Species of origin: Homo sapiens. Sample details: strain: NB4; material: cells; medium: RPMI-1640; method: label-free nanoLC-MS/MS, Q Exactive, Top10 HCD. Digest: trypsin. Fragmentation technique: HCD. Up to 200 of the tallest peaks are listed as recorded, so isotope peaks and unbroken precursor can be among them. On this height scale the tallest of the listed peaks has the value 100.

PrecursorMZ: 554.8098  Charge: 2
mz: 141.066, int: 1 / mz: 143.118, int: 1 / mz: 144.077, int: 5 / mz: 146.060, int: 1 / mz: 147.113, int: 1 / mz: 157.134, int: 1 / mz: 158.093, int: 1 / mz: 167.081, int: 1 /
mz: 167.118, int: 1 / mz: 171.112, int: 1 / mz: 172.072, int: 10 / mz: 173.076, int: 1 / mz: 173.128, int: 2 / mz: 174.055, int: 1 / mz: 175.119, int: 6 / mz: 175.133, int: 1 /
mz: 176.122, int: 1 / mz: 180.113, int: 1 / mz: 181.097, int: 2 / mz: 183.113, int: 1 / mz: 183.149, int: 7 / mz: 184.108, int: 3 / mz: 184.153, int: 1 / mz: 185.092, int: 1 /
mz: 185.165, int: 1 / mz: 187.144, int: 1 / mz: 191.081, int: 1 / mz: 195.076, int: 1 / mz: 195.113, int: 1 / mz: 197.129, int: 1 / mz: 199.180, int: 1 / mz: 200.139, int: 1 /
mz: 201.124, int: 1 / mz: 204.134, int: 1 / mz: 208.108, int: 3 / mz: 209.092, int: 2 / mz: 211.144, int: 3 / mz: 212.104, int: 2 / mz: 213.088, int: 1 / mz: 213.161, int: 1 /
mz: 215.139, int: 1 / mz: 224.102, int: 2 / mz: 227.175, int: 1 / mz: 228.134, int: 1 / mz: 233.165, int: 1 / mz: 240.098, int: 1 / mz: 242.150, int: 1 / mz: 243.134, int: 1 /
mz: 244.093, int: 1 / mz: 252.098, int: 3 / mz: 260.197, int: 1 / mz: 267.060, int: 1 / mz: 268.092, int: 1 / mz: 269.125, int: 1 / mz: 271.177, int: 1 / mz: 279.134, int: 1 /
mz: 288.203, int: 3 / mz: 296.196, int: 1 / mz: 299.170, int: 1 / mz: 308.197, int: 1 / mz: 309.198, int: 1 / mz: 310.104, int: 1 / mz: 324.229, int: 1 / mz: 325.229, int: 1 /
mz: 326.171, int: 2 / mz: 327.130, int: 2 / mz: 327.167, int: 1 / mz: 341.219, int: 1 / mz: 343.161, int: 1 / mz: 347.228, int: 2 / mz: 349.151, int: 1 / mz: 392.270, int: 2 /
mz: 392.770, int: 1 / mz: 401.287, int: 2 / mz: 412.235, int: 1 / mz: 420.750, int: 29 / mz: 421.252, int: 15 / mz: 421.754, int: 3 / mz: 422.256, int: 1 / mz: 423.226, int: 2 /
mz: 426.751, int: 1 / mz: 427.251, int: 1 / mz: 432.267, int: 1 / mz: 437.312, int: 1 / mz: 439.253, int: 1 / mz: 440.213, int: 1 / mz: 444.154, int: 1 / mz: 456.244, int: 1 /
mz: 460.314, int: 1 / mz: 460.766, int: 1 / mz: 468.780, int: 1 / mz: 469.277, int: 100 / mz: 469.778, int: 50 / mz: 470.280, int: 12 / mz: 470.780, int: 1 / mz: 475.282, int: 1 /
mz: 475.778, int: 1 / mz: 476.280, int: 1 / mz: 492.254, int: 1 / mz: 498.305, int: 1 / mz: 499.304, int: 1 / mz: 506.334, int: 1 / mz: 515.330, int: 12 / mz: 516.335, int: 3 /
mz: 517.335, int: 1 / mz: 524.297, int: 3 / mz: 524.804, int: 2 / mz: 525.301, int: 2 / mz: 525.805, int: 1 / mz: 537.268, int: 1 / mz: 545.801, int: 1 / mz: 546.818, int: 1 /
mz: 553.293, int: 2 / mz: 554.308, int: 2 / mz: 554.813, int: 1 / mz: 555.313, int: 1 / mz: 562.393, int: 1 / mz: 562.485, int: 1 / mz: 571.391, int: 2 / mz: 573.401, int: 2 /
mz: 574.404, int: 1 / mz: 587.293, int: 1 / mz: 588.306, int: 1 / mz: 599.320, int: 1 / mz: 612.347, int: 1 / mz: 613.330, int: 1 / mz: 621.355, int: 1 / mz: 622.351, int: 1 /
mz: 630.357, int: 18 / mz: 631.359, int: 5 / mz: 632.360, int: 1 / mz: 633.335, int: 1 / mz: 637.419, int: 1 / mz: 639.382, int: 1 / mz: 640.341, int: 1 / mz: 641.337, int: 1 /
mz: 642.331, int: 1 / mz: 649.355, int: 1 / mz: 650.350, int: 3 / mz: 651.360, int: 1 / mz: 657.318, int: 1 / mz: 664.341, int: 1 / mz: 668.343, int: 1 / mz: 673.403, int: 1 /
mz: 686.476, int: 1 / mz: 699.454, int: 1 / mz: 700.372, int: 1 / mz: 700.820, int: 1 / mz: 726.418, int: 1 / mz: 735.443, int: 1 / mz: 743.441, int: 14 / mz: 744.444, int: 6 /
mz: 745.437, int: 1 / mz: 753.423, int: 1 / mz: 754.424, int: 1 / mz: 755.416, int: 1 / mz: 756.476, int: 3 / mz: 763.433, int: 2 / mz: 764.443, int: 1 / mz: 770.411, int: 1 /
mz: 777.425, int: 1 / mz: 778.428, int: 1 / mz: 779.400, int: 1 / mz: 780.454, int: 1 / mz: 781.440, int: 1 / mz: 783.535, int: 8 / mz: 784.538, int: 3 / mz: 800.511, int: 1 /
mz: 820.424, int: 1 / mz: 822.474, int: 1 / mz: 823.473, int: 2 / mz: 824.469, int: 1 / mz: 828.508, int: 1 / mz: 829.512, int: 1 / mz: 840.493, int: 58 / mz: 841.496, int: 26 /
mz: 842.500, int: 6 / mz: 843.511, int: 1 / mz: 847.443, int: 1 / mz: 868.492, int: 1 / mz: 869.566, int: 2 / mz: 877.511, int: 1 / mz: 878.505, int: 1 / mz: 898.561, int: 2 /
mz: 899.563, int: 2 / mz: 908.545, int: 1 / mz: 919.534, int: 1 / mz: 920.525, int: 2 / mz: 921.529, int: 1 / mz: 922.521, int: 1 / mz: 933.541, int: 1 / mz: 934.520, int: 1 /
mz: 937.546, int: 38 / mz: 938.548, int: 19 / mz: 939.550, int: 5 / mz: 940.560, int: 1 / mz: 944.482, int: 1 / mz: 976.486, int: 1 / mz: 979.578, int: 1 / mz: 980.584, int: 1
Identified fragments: 175.119 = y_1+ +R, 288.203 = y_2+ +I, 401.287 = y_3+ +I, 515.330 = y_4+ +N, 630.357 = y_5+ +D, 743.441 = y_6+ +I, 840.493 = y_7+ +P, 420.750 = y_7++, 937.546 = y_8+ +P, 469.277 = y_8++, 172.072 = b_1+ +[Carbamyl]-Q, 269.125 = b_2+ +P, 158.093 = y_1-NH3+, 271.177 = y_2-NH3+, 498.305 = y_4-NH3+, 612.347 = y_5-H2O+, 613.330 = y_5-NH3+, 726.418 = y_6-NH3+, 823.473 = y_7-NH3+, 412.235 = y_7-NH3++, 919.534 = y_8-H2O+, 920.525 = y_8-NH3+, 460.766 = y_8-NH3++, 252.098 = b_2-NH3+, 349.151 = b_3-NH3+, 144.077 = a_1+, 545.801 = prec-H2O++, 554.813 = prec++, 167.118 = internal PP-CO, 183.149 = internal PI-CO, 195.113 = internal PP, 199.180 = internal II-CO, 200.139 = internal NI-CO, 211.144 = internal PI, 227.175 = internal II, 228.134 = internal NI, 308.197 = internal PPI, 326.171 = internal PID, 341.219 = internal NII, 343.161 = internal IDN, 423.226 = internal PPID, 440.213 = internal PIDN, 456.244 = internal IDNI, 537.268 = internal PPIDN, 650.350 = internal PPIDNI, 173.076 = b_1+ isotope, 176.122 = y_1+ isotope, 184.153 = internal PI-CO isotope, 309.198 = internal PPI isotope, 421.252 = y_7++ isotope, 421.754 = y_7++ 2nd isotope, 422.256 = y_7++ 3rd isotope, 469.778 = y_8++ isotope, 470.280 = y_8++ 2nd isotope, 470.780 = y_8++ 3rd isotope, 499.304 = y_4-NH3+ isotope, 516.335 = y_4+ isotope, 517.335 = y_4+ 2nd isotope, 555.313 = prec++ isotope, 631.359 = y_5+ isotope, 632.360 = y_5+ 2nd isotope, 651.360 = internal PPIDNI isotope, 744.444 = y_6+ isotope, 841.496 = y_7+ isotope, 842.500 = y_7+ 2nd isotope, 843.511 = y_7+ 3rd isotope, 921.529 = y_8-NH3+ isotope, 938.548 = y_8+ isotope, 939.550 = y_8+ 2nd isotope, 940.560 = y_8+ 3rd isotope
Best match: [Carbamyl]-QPPIDNIIR
Assignment confidence: confident, 99%
Modifications: carbamylation on the N-terminus
Calculated monoisotopic mass: 1107.6037 Da
Explained intensity: 81%
Bonds covered: 8 of 8
Protein match: Importin subunit alpha-1 (KPNA2, P52292)
Position in protein: 109-117
Residues the ladder does not order: none